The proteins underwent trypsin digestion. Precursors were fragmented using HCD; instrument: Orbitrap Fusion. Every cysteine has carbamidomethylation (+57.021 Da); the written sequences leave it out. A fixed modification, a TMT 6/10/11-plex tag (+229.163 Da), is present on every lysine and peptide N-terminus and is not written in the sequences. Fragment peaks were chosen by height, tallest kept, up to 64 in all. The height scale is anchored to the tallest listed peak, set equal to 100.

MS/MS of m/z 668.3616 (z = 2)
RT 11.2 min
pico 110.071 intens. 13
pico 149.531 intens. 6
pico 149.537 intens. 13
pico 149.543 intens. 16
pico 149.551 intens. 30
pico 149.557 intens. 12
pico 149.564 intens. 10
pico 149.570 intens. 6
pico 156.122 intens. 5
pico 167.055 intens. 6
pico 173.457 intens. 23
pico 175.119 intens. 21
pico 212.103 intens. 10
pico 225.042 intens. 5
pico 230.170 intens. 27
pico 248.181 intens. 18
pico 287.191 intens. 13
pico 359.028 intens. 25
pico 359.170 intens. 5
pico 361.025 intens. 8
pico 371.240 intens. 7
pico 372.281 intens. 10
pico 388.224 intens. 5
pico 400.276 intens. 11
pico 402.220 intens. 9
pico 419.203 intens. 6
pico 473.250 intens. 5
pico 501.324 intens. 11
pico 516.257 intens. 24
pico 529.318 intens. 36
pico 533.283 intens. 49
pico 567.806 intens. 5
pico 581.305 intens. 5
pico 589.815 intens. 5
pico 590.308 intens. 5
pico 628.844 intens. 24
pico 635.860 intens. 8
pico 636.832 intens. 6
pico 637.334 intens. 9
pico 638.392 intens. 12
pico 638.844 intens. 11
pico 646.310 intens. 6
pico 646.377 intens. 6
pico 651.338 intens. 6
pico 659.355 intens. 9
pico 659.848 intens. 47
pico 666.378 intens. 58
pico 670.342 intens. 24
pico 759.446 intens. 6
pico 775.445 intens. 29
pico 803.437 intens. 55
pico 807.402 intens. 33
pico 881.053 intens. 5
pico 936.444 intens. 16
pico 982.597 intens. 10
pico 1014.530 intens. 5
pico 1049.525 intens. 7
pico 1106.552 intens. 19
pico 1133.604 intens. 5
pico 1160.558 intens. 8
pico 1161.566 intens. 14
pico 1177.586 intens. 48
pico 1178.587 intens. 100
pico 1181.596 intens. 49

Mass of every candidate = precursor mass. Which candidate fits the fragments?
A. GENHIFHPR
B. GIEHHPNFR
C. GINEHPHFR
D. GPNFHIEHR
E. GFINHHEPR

B, namely GIEHHPNFR.

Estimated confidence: 99%
Fragment assignments: y1 (175.119) | y4 (533.283) | y5 (670.342) | y6 (807.402) | y7 (936.444) | y8 (1049.525) | b1 (287.191) | b2 (400.276) | b3 (529.318) | b4 (666.378) | b5 (803.437) | b5++ (402.220) | b7 (1014.530) | b8++ (581.305) | y3-NH3 (419.203) | y4-NH3 (516.257) | a2 (372.281) | a3 (501.324) | a5 (775.445) | precursor-H2O++ (659.355) | precursor-NH3++ (659.848) | PN internal (212.103) | PNF internal (359.170) | imm(H) (110.071) | cleaved tag (230.170)